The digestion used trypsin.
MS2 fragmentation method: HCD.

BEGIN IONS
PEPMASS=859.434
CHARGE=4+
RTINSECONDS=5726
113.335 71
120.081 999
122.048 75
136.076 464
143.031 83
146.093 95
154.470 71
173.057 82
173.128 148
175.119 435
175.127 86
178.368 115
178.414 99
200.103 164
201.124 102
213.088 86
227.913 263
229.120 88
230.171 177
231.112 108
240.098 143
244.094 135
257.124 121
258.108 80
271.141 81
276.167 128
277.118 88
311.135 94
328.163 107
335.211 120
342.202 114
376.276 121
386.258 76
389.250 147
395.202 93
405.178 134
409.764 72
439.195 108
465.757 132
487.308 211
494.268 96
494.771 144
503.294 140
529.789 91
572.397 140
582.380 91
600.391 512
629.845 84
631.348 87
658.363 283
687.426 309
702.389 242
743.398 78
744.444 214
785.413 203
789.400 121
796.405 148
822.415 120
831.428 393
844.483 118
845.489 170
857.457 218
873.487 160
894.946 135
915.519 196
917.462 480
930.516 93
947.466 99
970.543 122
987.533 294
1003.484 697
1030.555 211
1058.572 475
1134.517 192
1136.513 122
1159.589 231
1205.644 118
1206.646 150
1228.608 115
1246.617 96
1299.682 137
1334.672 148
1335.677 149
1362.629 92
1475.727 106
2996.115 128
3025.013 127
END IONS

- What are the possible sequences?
  1. [TMT6plex]-GLSISGEGGAFEQQAAGAVLDLMGDEAQNLTR (confident)

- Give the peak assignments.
  imm. F at 120.081, GD internal at 173.057, LS-CO internal at 173.128, y1+ at 175.119, QA internal at 200.103, LS internal at 201.124, LD internal at 229.120, cleaved tag at 230.171, EQ-H2O internal at 240.098, GEG internal at 244.094, QQ internal at 257.124, EQ internal at 258.108, QAA internal at 271.141, y2+ at 276.167, FE internal at 277.118, QQA internal at 328.163, LDL internal at 342.202, y3+ at 389.250, FEQ internal at 405.178, b3+ at 487.308, y4+ at 503.294, a4+ at 572.397, b4-H2O+ at 582.380, b4+ at 600.391, y5+ at 631.348, b5+ at 687.426, y6+ at 702.389, b6+ at 744.444, y7+ at 831.428, a7+ at 845.489, b7+ at 873.487, b8+ at 930.516, b9+ at 987.533, y9+ at 1003.484, b10+ at 1058.572, y10+ at 1134.517, b11+ at 1205.644, b11+ isotope at 1206.646, b12+ at 1334.672, b12+ isotope at 1335.677, y12+ at 1362.629, y13+ at 1475.727

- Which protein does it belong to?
  ATP-dependent RNA helicase DDX54 (DDX54, Q8TDD1), residues 694 to 725.

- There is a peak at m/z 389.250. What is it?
  The annotation at m/z 389.250 is y3+, which stands for the last 3 residues (LTR), charge 1+.

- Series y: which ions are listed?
  y1, y2, y3, y4, y5, y6, y7, y9, y10, y12 and y13.

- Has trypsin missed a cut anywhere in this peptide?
  No site was missed.